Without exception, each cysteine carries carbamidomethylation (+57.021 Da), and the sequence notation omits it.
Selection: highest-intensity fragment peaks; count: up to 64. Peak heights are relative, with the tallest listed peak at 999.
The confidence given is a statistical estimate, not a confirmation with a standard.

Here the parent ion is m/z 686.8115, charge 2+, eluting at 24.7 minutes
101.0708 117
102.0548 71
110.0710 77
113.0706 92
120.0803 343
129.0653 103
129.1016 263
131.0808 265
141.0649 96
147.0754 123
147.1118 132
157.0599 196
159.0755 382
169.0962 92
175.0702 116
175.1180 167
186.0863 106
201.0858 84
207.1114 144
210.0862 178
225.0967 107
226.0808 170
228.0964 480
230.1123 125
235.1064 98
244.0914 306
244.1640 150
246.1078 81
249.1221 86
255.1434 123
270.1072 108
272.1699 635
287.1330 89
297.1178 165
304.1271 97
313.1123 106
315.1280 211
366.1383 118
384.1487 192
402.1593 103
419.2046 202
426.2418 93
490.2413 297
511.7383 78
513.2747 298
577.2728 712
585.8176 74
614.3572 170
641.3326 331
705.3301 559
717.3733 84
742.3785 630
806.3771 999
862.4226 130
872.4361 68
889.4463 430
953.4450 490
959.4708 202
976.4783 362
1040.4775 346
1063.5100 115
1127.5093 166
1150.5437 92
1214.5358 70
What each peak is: 175.1180 y1 +R, 272.1699 y2 +P, 419.2046 y3 +M(ox), 490.2413 y4 +A, 577.2728 y5 +S, 705.3301 y6 +Q, 806.3771 y7 +T, 953.4450 y8 +F, 1040.4775 y9 +S, 1127.5093 y10 +S, 1214.5358 y11 +S, 159.0755 b2 +AS, 246.1078 b3 +S, 255.1434 y2-NH3, 426.2418 y4-CH4SO, 513.2747 y5-CH4SO, 641.3326 y6-CH4SO, 742.3785 y7-CH4SO, 889.4463 y8-CH4SO, 976.4783 y9-CH4SO, 511.7383 y9-H2O++, 1063.5100 y10-CH4SO, 1150.5437 y11-CH4SO, 141.0649 b2-H2O, 228.0964 b3-H2O, 315.1280 b4-H2O, 402.1593 b5-H2O, 131.0808 a2, 147.0754 int. SS-CO, 157.0599 int. SS-H2O, 175.0702 int. SS, 207.1114 int. SF-CO, 230.1123 int. TQ, 235.1064 int. SF, 249.1221 int. FT, 287.1330 int. QSA, 101.0708 imm(Q), 120.0803 imm(F)
Candidate: ASSSSFTQSAM(ox)PR
Chance of being right: 99%
Next best: none found
Mods: oxidation on M11; Elemental formula: C55H89N17O22S; Calculated mass: 1371.6089 Da; Precursor mass error: -0.3 ppm; Share of listed intensity explained: 75%; Backbone bonds with an ion: 11 of 12; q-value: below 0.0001; Measured neutral mass: 1371.608 Da; Order taken from the database: A1-S2

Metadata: The analysed material came from Sparus aurata. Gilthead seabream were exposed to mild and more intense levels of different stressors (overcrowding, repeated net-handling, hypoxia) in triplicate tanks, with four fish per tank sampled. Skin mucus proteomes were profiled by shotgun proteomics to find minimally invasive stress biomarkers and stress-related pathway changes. Enzyme used for proteolysis: trypsin. The instrument in this experiment was Q Exactive.